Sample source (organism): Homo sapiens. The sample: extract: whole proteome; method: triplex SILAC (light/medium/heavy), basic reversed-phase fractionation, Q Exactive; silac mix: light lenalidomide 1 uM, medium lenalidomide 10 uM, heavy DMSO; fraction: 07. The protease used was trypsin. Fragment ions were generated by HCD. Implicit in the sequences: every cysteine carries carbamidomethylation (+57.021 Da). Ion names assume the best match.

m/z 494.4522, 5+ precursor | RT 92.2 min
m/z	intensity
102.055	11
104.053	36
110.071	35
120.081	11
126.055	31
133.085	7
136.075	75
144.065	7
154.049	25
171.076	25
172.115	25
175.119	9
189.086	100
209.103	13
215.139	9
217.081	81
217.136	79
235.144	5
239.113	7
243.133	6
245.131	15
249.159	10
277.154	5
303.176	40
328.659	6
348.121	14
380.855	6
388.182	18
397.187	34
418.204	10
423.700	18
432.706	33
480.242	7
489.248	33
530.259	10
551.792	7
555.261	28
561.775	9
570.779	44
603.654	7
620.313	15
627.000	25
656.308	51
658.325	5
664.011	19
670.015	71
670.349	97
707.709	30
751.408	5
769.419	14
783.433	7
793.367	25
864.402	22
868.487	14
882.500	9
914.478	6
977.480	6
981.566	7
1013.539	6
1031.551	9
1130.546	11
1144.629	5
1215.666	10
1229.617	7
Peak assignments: imm E at 102.055 | imm M at 104.053 | imm H at 110.071 | imm Y at 136.075 | y(1) at 175.119 | a(2) at 189.086 | int(AH) at 209.103 | int(IE-28) at 215.139 | b(2) at 217.081 | int(MI-28) at 217.136 | int(HT) at 239.113 | int(IE) at 243.133 | int(MI) at 245.131 | int(YL-28) at 249.159 | int(YL) at 277.154 | y(3) at 303.176 | y(6)^2 at 328.659 | b(3) at 348.121 | y(10)^3 at 380.855 | y(7)-18^2 at 388.182 | y(7)^2 at 397.187 | y(4) at 418.204 | y(8)-18^2 at 423.700 | y(8)^2 at 432.706 | y(9)-18^2 at 480.242 | y(9)^2 at 489.248 | b(9)^2 at 530.259 | y(5) at 555.261 | y(10)-18^2 at 561.775 | y(10)^2 at 570.779 | y(11)^2 at 620.313 | y(17)^3 at 627.000 | y(6) at 656.308 | y(18)^3 at 670.015 | y(18)^3 13C at 670.349 | y(19)^3 at 707.709 | y(7) at 793.367 | y(8) at 864.402 | y(9) at 977.480 | b(10) at 1130.546 | b(11) at 1229.617
First choice: SEMIEAIREAVVYLAHTHDGAR
Conf.: firm
Chemical formula: C106H170N32O34S; Mass error: -1.3 ppm; Share of listed intensity explained: 81%; Protein: Pumilio homolog 3 (PUM3, Q15397); Location: 345-366; Protein's organism: Homo sapiens; Stretches of unproven order: S1-E2, A6-E9, G20-A21